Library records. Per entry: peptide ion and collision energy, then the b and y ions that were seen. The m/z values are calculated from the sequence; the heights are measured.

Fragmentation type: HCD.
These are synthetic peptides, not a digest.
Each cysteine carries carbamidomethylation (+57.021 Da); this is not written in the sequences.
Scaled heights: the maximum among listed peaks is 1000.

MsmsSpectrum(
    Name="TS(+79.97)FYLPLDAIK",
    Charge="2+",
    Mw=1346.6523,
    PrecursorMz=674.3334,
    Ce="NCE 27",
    ms2=[(147.113, 50, "y1"), (260.197, 10, "y2"), (269.053, 50, "b2"), (331.234, 40, "y3"), (416.122, 20, "b3"), (446.261, 30, "y4"), (559.345, 20, "y5"), (579.185, 40, "b4"), (656.398, 1000, "y6"), (769.482, 370, "y7"), (932.545, 320, "y8"), (1079.614, 60, "y9"), (1088.470, 20, "b9")]
)

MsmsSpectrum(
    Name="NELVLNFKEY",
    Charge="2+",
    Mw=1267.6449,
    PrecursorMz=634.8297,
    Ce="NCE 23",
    ms2=[(182.081, 220, "y1"), (244.093, 750, "b2"), (311.124, 80, "y2"), (357.177, 910, "b3"), (439.219, 200, "y3"), (456.245, 540, "b4"), (456.745, 10, "y7 2+"), (479.771, 20, "b8 2+"), (513.287, 50, "y8 2+"), (544.293, 120, "b9 2+"), (569.329, 120, "b5"), (577.808, 30, "y9 2+"), (586.287, 170, "y4"), (683.372, 50, "b6"), (700.330, 410, "y5"), (813.414, 1000, "y6"), (830.441, 100, "b7"), (912.483, 730, "y7"), (958.536, 60, "b8"), (1025.567, 550, "y8"), (1087.578, 190, "b9"), (1154.609, 10, "y9")]
)

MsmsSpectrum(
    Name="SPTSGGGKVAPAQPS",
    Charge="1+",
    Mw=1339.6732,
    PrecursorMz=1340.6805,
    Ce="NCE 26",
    ms2=[(487.215, 20, "b6"), (499.251, 30, "y5"), (544.236, 20, "b7"), (570.288, 60, "y6"), (672.331, 160, "b8"), (771.400, 400, "b9"), (797.452, 20, "y8"), (842.437, 1000, "b10"), (911.495, 20, "y10"), (939.489, 20, "b11"), (968.516, 30, "y11"), (1010.527, 120, "b12"), (1055.548, 40, "y12"), (1138.585, 740, "b13"), (1156.596, 80, "y13"), (1235.638, 40, "b14"), (1253.648, 10, "y14")]
)

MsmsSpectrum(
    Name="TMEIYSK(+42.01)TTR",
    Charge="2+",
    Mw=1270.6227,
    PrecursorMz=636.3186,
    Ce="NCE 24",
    ms2=[(175.119, 30, "y1"), (233.095, 460, "b2"), (276.167, 50, "y2"), (362.138, 660, "b3"), (377.214, 110, "y3"), (399.211, 70, "y6 2+"), (455.753, 20, "y7 2+"), (475.222, 200, "b4"), (520.275, 50, "y8 2+"), (547.320, 110, "y4"), (585.795, 40, "y9 2+"), (634.352, 460, "y5"), (638.285, 40, "b5"), (797.415, 1000, "y6"), (910.499, 480, "y7"), (1039.542, 760, "y8")]
)

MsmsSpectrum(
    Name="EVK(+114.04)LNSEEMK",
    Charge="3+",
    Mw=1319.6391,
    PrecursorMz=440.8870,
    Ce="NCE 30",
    ms2=[(147.113, 550, "y1"), (229.118, 80, "b2"), (278.153, 710, "y2"), (312.139, 80, "y5 2+"), (407.196, 360, "y3"), (471.256, 120, "b3"), (536.238, 480, "y4"), (546.771, 100, "y8 2+"), (623.271, 1000, "y5"), (737.313, 610, "y6"), (850.398, 180, "y7")]
)

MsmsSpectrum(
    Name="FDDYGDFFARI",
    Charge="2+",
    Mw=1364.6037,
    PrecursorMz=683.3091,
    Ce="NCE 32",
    ms2=[(263.103, 360, "b2"), (378.130, 700, "b3"), (598.214, 40, "b5"), (768.404, 310, "y6"), (825.425, 1000, "y7"), (988.489, 350, "y8"), (1103.516, 370, "y9"), (1218.543, 190, "y10")]
)

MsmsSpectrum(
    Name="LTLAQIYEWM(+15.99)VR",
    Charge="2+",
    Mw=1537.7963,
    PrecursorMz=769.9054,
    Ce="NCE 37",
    ms2=[(175.119, 596, "y1"), (215.139, 1000, "b2"), (274.187, 154, "y2"), (328.223, 212, "b3"), (399.260, 192, "b4"), (421.223, 173, "y3"), (527.319, 96, "b5"), (607.302, 423, "y4"), (736.345, 365, "y5"), (899.408, 827, "y6"), (1012.492, 423, "y7"), (1140.551, 212, "y8"), (1211.588, 231, "y9")]
)

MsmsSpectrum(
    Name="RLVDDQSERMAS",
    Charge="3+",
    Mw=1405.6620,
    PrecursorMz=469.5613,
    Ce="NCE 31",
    ms2=[(106.050, 660, "y1"), (177.087, 130, "y2"), (270.192, 280, "b2"), (300.161, 50, "b5 2+"), (369.261, 470, "b3"), (407.706, 40, "b7 2+"), (464.229, 220, "y4"), (484.288, 620, "b4"), (550.278, 780, "b9 2+"), (593.271, 550, "y5"), (599.315, 850, "b5"), (615.798, 320, "b10 2+"), (651.317, 400, "b11 2+"), (680.303, 1000, "y6"), (727.373, 280, "b6"), (808.362, 30, "y7"), (943.448, 30, "b8")]
)

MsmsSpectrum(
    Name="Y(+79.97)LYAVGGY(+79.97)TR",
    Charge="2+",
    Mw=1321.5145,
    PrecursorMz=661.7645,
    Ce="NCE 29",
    ms2=[(175.119, 90, "y1"), (357.121, 350, "b2"), (366.657, 20, "y6 2+"), (520.184, 340, "b3"), (576.218, 90, "y4"), (591.221, 160, "b4"), (633.239, 1000, "y5"), (690.290, 30, "b5"), (732.308, 520, "y6"), (803.345, 470, "y7"), (804.333, 50, "b7"), (966.408, 290, "y8")]
)

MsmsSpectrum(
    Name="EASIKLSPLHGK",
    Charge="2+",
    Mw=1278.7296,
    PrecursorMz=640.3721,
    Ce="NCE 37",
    ms2=[(147.113, 190, "y1"), (201.087, 1000, "b2"), (204.134, 340, "y2"), (288.119, 360, "b3"), (341.193, 510, "y3"), (401.203, 30, "b4"), (440.274, 170, "y8 2+"), (454.277, 140, "y4"), (470.279, 10, "b9 2+"), (496.816, 40, "y9 2+"), (529.298, 20, "b5"), (540.332, 70, "y10 2+"), (551.330, 360, "y5"), (567.319, 30, "b11 2+"), (575.851, 30, "y11 2+"), (638.362, 570, "y6"), (642.382, 80, "b6"), (729.414, 80, "b7"), (751.446, 660, "y7"), (826.467, 20, "b8"), (879.541, 710, "y8"), (939.551, 70, "b9"), (992.625, 280, "y9"), (1076.610, 10, "b10"), (1079.657, 180, "y10")]
)

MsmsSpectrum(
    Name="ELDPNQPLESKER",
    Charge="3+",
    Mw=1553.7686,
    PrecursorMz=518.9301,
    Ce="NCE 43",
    ms2=[(175.119, 1000, "y1"), (243.134, 50, "b2"), (304.162, 140, "y2"), (432.257, 90, "y3"), (519.289, 360, "y4"), (648.331, 210, "y5"), (761.415, 130, "y6"), (858.468, 300, "y7"), (986.527, 20, "y8"), (1100.569, 20, "y9")]
)

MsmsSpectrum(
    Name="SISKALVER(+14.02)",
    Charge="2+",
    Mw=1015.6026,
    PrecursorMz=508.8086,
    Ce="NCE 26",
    ms2=[(189.135, 140, "y1"), (201.123, 230, "b2"), (288.155, 30, "b3"), (318.177, 20, "y2"), (365.235, 140, "y6 2+"), (408.751, 1000, "y7 2+"), (416.250, 30, "b4"), (417.246, 130, "y3"), (465.293, 30, "y8 2+"), (487.287, 100, "b5"), (530.330, 330, "y4"), (600.372, 20, "b6"), (601.367, 700, "y5"), (729.462, 160, "y6"), (816.494, 800, "y7"), (828.483, 30, "b8")]
)

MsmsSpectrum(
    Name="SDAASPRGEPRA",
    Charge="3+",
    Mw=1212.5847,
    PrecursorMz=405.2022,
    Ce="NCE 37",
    ms2=[(203.066, 500, "b2"), (246.156, 10, "y2"), (274.103, 70, "b3"), (343.209, 1000, "y3"), (345.140, 10, "b4"), (391.717, 140, "y7 2+"), (435.233, 350, "y8 2+"), (470.752, 770, "y9 2+"), (506.270, 570, "y10 2+"), (529.273, 200, "y5"), (563.784, 130, "y11 2+")]
)